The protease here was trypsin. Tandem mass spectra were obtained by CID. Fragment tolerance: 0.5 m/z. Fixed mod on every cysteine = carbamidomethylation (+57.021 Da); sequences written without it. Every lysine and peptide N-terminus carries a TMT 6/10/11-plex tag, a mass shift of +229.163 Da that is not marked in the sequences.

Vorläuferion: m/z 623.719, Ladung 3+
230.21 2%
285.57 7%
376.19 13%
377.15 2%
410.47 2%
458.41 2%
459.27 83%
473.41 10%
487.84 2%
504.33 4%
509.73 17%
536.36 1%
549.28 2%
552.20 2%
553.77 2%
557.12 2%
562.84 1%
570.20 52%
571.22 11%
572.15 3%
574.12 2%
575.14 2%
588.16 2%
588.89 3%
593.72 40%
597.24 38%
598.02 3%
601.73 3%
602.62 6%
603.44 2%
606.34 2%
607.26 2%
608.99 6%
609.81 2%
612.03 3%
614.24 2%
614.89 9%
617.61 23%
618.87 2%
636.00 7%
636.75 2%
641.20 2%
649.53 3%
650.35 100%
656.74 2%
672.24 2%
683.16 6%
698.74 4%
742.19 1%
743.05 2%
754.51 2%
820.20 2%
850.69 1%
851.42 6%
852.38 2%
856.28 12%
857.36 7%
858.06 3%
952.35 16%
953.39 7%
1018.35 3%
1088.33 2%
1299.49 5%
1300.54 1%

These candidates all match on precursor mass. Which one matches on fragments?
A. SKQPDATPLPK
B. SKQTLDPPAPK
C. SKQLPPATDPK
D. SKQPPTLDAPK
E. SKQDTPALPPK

E.

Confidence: 99%
Marked peaks: y3^2+ 285.57 | y1 376.19 | y1 isotope 377.15 | b4^2+ 459.27 | y2 473.41 | b5^2+ 509.73 | y3-H2O 552.20 | y3 570.20 | y3 isotope 571.22 | b7^2+ 593.72 | prec-H2O^3+ 617.61 | b8-H2O^2+ 641.20 | b8^2+ 650.35 | y4 683.16 | b9^2+ 698.74 | y6 851.42 | y6 isotope 852.38 | y7 952.35 | y7 isotope 953.39 | b5 1018.35 | b8 1299.49 | b8 isotope 1300.54